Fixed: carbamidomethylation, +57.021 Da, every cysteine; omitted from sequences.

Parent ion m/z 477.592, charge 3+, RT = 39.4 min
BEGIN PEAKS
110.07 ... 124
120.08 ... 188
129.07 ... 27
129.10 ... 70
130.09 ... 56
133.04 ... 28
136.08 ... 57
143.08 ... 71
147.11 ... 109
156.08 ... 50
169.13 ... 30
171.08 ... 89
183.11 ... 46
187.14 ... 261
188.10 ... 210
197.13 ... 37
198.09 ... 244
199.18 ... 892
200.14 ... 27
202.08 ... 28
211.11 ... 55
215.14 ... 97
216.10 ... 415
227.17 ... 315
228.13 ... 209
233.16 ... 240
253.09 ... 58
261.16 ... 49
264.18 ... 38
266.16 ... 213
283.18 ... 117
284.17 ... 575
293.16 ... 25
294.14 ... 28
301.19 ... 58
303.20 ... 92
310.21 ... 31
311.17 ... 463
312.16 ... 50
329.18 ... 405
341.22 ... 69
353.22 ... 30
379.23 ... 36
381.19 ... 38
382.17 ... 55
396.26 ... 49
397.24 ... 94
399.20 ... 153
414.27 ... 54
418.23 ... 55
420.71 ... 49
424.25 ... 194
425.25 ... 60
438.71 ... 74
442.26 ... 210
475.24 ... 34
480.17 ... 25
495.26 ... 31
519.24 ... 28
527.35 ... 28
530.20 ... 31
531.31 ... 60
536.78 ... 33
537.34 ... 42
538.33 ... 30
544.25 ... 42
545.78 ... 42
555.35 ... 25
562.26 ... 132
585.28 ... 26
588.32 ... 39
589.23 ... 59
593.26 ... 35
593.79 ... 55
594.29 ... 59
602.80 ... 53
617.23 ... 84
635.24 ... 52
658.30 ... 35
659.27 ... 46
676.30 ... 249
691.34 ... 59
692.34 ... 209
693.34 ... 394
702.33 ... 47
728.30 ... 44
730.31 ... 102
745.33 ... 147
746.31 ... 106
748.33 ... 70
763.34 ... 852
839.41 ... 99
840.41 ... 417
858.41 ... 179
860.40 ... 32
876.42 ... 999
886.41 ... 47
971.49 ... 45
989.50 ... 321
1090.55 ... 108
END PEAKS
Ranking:
* ILNTILSNYDHK [0.99]
Chemical formula: C64H103N17O20
Intensity explained: 72%
Order not shown by the fragments: none
Peak labels:
m/z 110.07: H immonium
m/z 129.10: y1-18
m/z 130.09: y1-17
m/z 136.08: Y immonium
m/z 147.11: y1
m/z 187.14: int TI-28
m/z 188.10: int NT-28
m/z 197.13: int TI-18
m/z 198.09: int NT-18
m/z 199.18: a2
m/z 200.14: int LN-28
m/z 202.08: int SN
m/z 215.14: int TI
m/z 216.10: int NT
m/z 227.17: b2
m/z 228.13: int LN
m/z 253.09: int DH
m/z 266.16: y2-18
m/z 284.17: y2
m/z 311.17: int LNT-18
m/z 329.18: int LNT
m/z 341.22: b3
m/z 381.19: y3-18
m/z 382.17: y6^2
m/z 399.20: y3
m/z 414.27: a4
m/z 424.25: b4-18
m/z 438.71: y7^2
m/z 442.26: b4
m/z 480.17: int SNYD
m/z 495.26: y8^2
m/z 527.35: a5
m/z 530.20: int NYDH
m/z 536.78: y9-18^2
m/z 537.34: b5-18
m/z 544.25: y4-18
m/z 545.78: y9^2
m/z 555.35: b5
m/z 562.26: y4
m/z 593.79: y10-18^2
m/z 594.29: y10-18^2 M+1
m/z 602.80: y10^2
m/z 658.30: y5-18
m/z 676.30: y5
m/z 745.33: y6-18
m/z 746.31: y6-17
m/z 763.34: y6
m/z 858.41: y7-18
m/z 876.42: y7
m/z 971.49: y8-18
m/z 989.50: y8
m/z 1090.55: y9
Likely co-fragmented peptide: IFCLDGVK (2+, m/z 476.25): b2 261.16, y3 303.20, y4 418.23, y5 531.31, y6 691.34

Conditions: Sample details: run type: standard. Fragmentation by HCD. Sample: chemically synthesised peptides.